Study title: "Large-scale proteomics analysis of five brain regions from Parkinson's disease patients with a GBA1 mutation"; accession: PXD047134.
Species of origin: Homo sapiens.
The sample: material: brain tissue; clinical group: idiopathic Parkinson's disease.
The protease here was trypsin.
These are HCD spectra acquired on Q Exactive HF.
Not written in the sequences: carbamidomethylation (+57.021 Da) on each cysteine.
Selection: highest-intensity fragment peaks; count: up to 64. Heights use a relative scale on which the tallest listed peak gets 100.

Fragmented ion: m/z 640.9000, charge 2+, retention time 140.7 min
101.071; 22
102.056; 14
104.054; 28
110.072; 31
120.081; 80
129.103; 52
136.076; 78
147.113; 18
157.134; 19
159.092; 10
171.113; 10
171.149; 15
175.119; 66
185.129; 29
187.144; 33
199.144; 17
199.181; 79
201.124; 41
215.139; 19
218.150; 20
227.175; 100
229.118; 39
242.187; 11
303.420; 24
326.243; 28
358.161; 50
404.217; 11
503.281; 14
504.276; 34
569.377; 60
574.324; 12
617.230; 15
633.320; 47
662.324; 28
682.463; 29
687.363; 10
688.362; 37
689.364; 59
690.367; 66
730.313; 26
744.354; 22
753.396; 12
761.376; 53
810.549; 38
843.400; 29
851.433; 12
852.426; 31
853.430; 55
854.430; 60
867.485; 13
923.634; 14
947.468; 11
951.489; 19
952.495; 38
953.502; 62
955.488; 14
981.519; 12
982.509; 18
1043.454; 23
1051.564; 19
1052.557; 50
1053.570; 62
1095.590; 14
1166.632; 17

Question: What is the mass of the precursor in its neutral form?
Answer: The value is 1279.785 Da, the product of (m/z − 1.00728) and 2.

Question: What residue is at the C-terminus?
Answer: Arginine, written R.

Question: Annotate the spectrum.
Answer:
  175.12 y1
  569.38 y5
  682.46 y6
  810.55 y7
  923.63 y8
  229.12 b2
  358.16 b3
  201.12 a2
  102.06 imm. E

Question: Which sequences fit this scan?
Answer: DLEIKIPVVVR
How sure: 0.99
Runners-up: none close

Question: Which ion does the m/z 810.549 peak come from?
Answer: m/z: 810.549 | Ion: y7 | Description: the last 7 residues (KIPVVVR), charge 1+

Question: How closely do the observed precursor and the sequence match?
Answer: Since the calculated m/z is 640.9005, the error works out to -0.7 ppm.

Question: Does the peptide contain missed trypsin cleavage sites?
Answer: The chain stayed uncut after K5, which makes 1.

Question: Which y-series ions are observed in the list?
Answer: y1, y5, y6, y7 and y8.